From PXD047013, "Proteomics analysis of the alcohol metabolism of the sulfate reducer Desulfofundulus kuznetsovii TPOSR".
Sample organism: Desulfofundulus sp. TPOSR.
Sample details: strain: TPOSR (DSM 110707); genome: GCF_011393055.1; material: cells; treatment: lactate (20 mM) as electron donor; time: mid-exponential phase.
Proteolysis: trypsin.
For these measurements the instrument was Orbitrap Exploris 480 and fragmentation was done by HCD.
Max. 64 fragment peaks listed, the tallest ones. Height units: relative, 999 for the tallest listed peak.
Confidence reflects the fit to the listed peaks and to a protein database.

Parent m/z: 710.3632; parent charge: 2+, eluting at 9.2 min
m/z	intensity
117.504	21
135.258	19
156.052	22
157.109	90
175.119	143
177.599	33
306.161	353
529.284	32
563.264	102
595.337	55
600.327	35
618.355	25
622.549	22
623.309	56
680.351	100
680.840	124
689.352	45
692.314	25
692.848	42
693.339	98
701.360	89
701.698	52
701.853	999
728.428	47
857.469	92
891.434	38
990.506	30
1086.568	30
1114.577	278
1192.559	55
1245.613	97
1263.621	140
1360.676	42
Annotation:
175.119 → y1 +R
306.161 → y2 +M
563.264 → y4 +QE
692.314 → y5 +E
891.434 → y7 +AK
990.506 → y8 +V
1263.621 → y11 +AMA
529.284 → b5
600.327 → b6 +A
728.428 → b7 +K
857.469 → b8 +E
1114.577 → b10 +QE
1245.613 → b11 +M
623.309 → b11++
157.109 → y1-H2O
1086.568 → a10
701.360 → prec-H2O++
701.853 → prec-NH3++
Candidates, best first:
* RAMAVAKEQEMR 0.99
Modifications: none; Elemental formula: C57H102N20O18S2; Calculated mass: 1418.7122 Da; Precursor error: -0.3 ppm; Intensity explained: 78%; Bond coverage: 8 of 11; From protein: Flotillin-like protein FloA (floA, A0A1M6AAI3); Neutral mass: 1418.712 Da